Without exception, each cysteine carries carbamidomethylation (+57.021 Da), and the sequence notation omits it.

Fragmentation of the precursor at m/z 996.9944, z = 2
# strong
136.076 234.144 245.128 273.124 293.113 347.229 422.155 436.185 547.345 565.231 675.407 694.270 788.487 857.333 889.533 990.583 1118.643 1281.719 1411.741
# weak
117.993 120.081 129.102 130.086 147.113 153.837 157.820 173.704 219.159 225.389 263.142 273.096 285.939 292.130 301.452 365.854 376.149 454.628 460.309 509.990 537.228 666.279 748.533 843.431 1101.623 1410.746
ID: (+42.01)-TFYEEYQTTLGASILSK [0.99]
PTMs: acetylation on the N-terminus
Calculated monoisotopic mass: 1991.9728 Da
Error: +0.7 ppm
Intensity explained: 79%
Backbone bonds with an ion: 11 of 16
Source protein: Ras-related protein Rab-7b (RAB7B, Q96AH8)
Order not shown by the fragments: T1-E4, E5-Y6, G11-A12
Peak assignments:
imm(F): 120.081
y1-H2O: 129.102
y1-NH3: 130.086
imm(Y): 136.076
y1: 147.113
y2: 234.144
a2: 263.142
b2-H2O: 273.124
internal-YQ: 292.130
internal-YE: 293.113
y3: 347.229
internal-YEE: 422.155
b3-H2O: 436.185
y4: 460.309
y5: 547.345
b4-H2O: 565.231
y7: 675.407
b5-H2O: 694.270
y8: 788.487
b6-H2O: 857.333
y9: 889.533
y10: 990.583
y11-NH3: 1101.623
y11: 1118.643
y13: 1410.746

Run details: Organism of origin: Homo sapiens. The protease here was trypsin. Dissociation method: HCD.